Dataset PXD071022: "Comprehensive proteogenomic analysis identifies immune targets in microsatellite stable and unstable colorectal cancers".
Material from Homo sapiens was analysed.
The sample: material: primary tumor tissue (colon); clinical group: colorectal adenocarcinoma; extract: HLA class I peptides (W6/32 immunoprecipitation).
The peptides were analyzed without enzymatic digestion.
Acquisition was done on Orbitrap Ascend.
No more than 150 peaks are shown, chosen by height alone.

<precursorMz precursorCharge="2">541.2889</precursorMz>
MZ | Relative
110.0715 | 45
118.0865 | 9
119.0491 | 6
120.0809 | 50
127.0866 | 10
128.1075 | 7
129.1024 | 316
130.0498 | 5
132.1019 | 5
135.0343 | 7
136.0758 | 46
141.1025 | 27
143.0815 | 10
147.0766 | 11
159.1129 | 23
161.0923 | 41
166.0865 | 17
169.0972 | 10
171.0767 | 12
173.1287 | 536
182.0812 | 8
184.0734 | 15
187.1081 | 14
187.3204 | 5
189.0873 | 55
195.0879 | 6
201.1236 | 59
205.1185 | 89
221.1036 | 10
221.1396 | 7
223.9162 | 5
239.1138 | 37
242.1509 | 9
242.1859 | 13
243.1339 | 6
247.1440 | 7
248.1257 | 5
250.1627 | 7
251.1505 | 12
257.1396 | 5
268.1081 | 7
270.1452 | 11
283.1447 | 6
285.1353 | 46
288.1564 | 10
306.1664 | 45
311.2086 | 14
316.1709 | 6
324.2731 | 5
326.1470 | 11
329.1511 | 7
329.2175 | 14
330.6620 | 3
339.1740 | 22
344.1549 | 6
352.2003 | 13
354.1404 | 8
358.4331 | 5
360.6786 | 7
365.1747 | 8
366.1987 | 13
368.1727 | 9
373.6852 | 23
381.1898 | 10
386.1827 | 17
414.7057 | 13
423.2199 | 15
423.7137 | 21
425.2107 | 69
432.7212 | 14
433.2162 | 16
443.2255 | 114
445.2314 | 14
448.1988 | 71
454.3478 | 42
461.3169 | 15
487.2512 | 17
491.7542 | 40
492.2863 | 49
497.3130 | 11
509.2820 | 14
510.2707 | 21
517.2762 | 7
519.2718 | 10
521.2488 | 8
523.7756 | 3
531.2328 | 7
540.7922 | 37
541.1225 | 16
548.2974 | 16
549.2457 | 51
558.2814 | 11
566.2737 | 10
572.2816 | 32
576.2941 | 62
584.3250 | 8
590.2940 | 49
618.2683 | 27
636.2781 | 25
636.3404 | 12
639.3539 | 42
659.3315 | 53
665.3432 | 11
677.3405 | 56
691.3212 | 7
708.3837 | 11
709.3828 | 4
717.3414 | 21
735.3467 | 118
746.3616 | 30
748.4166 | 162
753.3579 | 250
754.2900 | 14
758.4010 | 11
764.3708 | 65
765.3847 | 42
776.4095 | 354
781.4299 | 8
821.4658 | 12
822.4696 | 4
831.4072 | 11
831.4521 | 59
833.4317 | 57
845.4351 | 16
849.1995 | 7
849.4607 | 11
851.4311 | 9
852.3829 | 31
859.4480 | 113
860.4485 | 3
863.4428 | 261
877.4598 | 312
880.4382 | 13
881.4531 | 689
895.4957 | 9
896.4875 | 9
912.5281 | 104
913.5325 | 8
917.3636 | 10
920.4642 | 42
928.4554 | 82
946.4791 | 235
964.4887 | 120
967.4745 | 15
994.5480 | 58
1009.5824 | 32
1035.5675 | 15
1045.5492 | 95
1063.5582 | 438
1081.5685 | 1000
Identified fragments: 118.0865 (y_1 +V); 205.1185 (y_2 +S); 306.1664 (y_3 +T); 443.2255 (y_4 +H); 590.2940 (y_5 +F); 753.3579 (y_6 +Y); 881.4531 (y_7 +K); 201.1236 (b_2 +SL); 329.2175 (b_3 +K); 492.2863 (b_4 +Y); 639.3539 (b_5 +F); 776.4095 (b_6 +H); 877.4598 (b_7 +T); 964.4887 (b_8 +S); 187.1081 (y_2-H2O); 288.1564 (y_3-H2O); 425.2107 (y_4-H2O); 572.2816 (y_5-H2O); 735.3467 (y_6-H2O); 368.1727 (y_6-H2O^2); 863.4428 (y_7-H2O); 432.7212 (y_7-NH3^2); 311.2086 (b_3-H2O); 758.4010 (b_6-H2O); 859.4480 (b_7-H2O); 946.4791 (b_8-H2O); 173.1287 (a_2); 748.4166 (a_6); 849.4607 (a_7); 1081.5685 (precursor); 161.0923 (int TS-CO); 171.0767 (int TS-H2O); 189.0873 (int TS); 221.1036 (int HT-H2O); 239.1138 (int HT); 242.1859 (int LK); 257.1396 (int FH-CO); 285.1353 (int FH); 326.1470 (int HTS); 386.1827 (int FHT); 448.1988 (int YFH); 549.2457 (int YFHT); 576.2941 (int KYFH); 110.0715 (imm. H); 120.0809 (imm. F); 136.0758 (imm. Y); 860.4485 (b_7-H2O isotope)
Top hit: SLKYFHTSV
How sure: secure
Chemical formula: C51H76N12O14; Precursor mass error: +2.6 ppm; Backbone bonds with an ion: 7 of 8; Protein: HLA class I histocompatibility antigen, alpha chain E (HLA-E, P13747); Species: Homo sapiens